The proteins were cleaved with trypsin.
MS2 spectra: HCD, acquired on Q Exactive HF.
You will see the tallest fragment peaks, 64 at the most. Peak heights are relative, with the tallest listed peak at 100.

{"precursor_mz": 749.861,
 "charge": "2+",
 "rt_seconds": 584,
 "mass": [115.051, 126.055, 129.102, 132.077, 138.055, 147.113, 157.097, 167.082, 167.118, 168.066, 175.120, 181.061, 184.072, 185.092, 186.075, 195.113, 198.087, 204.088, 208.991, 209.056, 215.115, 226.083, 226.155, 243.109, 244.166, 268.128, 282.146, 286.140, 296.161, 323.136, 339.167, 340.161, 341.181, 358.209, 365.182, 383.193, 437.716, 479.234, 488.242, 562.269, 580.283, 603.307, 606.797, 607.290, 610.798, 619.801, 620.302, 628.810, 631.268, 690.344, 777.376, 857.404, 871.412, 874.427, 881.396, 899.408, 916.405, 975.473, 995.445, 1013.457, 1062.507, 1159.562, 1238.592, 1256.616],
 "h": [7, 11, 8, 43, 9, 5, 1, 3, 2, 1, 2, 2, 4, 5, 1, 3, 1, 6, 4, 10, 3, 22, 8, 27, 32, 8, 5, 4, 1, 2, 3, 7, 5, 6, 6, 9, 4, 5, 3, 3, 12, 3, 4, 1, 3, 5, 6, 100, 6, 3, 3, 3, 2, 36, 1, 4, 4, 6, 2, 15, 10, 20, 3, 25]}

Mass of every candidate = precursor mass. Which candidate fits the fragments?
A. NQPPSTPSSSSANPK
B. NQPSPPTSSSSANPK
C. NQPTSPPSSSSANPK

A, that is, NQPPSTPSSSSANPK.

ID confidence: 99%
Fragment annotation: y1 at 147.113 | y2 at 244.166 | y3 at 358.209 | y6 at 603.307 | y7 at 690.344 | y8 at 777.376 | y9 at 874.427 | y9++ at 437.716 | y10 at 975.473 | y10++ at 488.242 | y11 at 1062.507 | y12 at 1159.562 | y12++ at 580.283 | y13 at 1256.616 | y13++ at 628.810 | b2 at 243.109 | b3 at 340.161 | y1-H2O at 129.102 | y2-H2O at 226.155 | y3-NH3 at 341.181 | y9-NH3 at 857.404 | y10-H2O++ at 479.234 | y13-H2O at 1238.592 | y13-H2O++ at 619.801 | y13-NH3++ at 620.302 | b2-NH3 at 226.083 | b3-NH3 at 323.136 | a2 at 215.115 | PS-CO internal at 157.097 | PS-H2O internal at 167.082 | PP-CO internal at 167.118 | PS internal at 185.092 | PP internal at 195.113 | PST-H2O internal at 268.128 | PPS internal at 282.146 | PST internal at 286.140 | PPST internal at 383.193